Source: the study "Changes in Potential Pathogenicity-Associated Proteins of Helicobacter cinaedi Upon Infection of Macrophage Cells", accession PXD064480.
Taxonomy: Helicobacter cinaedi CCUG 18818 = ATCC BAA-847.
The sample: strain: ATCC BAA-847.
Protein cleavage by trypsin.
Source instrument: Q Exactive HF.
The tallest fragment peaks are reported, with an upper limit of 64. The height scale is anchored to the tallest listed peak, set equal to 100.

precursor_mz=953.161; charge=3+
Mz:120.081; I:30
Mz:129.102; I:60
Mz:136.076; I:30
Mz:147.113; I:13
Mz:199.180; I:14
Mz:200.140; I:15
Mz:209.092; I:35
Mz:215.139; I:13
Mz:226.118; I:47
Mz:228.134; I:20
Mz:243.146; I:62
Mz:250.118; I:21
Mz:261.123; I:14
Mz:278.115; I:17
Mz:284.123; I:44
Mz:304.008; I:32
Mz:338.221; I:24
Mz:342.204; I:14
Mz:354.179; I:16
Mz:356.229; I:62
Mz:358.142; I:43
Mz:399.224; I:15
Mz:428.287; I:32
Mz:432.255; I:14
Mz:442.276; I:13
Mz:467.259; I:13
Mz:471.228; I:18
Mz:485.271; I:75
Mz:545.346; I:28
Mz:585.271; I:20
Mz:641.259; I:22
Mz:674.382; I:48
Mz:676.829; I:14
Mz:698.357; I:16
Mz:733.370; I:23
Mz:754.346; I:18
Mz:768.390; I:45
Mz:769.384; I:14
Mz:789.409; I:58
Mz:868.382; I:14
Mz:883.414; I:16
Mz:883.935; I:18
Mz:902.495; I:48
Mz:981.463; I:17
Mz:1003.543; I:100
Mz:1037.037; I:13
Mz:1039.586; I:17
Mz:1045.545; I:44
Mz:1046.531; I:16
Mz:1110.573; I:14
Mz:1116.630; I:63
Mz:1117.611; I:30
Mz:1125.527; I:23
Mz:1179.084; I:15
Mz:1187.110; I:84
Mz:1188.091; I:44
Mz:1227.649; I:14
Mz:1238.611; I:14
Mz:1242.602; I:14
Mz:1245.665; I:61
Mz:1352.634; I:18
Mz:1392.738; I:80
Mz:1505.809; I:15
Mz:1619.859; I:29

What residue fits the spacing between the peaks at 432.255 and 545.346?
The match is leucine or isoleucine (L/I): gap 113.091, residue mass 113.084.

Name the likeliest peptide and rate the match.
1. NKIEPGEPMEINLFELTLDEIREK: near certain, 99%

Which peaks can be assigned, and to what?
* 120.081 = imm F
* 129.102 = y1-H2O
* 147.113 = y1
* 200.140 = int(IN-CO)
* 215.139 = int(LT)
* 226.118 = b2-NH3
* 228.134 = int(IN)
* 243.146 = b2
* 284.123 = int(EPG)
* 338.221 = b3-H2O
* 356.229 = b3
* 358.142 = int(EPM)
* 432.255 = y3
* 467.259 = b4-H2O
* 471.228 = int(PMEI)
* 485.271 = b4
* 545.346 = y4
* 585.271 = int(PMEIN)
* 641.259 = int(PGEPME)
* 674.382 = y5
* 676.829 = b12²⁺
* 698.357 = int(PMEINL)
* 733.370 = b13²⁺
* 768.390 = b7
* 789.409 = y6
* 902.495 = y7
* 1003.543 = y8
* 1037.037 = y17-NH3²⁺
* 1045.545 = y17²⁺
* 1116.630 = y9
* 1125.527 = b10
* 1187.110 = y20²⁺
* 1227.649 = y10-H2O
* 1238.611 = b11
* 1245.665 = y10
* 1352.634 = b12
* 1392.738 = y11
* 1505.809 = y12
* 1619.859 = y13